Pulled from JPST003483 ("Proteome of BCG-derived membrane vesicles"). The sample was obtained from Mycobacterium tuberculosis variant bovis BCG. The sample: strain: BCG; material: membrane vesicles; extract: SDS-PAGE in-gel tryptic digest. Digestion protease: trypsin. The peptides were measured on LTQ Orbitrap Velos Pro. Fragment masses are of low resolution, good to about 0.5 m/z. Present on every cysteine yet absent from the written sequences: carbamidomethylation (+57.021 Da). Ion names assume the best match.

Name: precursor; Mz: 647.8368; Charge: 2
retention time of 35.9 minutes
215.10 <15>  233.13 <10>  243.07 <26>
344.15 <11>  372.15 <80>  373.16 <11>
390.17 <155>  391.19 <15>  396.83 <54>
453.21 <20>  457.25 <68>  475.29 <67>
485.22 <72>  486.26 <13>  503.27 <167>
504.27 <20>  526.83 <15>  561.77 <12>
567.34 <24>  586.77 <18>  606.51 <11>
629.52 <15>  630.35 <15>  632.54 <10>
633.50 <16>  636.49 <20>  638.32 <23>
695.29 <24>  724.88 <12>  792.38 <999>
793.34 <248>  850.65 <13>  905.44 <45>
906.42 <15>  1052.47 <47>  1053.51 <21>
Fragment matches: y3 +MFR at 453.21; y5 +GQ at 638.32; y6 +G at 695.29; y7 +P at 792.38; y7++ at 396.83; y8 +I at 905.44; y9 +F at 1052.47; b2 +EI at 243.07; b3 +F at 390.17; b4 +I at 503.27; b3-H2O at 372.15; b4-H2O at 485.22; a4 at 475.29; b3-H2O isotope at 373.16; b3 isotope at 391.19; b4-H2O isotope at 486.26; b4 isotope at 504.27; y7 isotope at 793.34; y8 isotope at 906.42; y9 isotope at 1053.51
Peptide call: EIFIPGGQMFR - secure, 99%
Modified residues: none
Calculated monoisotopic mass: 1293.6540 Da
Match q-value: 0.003
Taxon: Mycobacterium tuberculosis
Observed mass: 1293.659 Da
Residues the ladder does not order: E1-I2, G7-Q8, M9-R11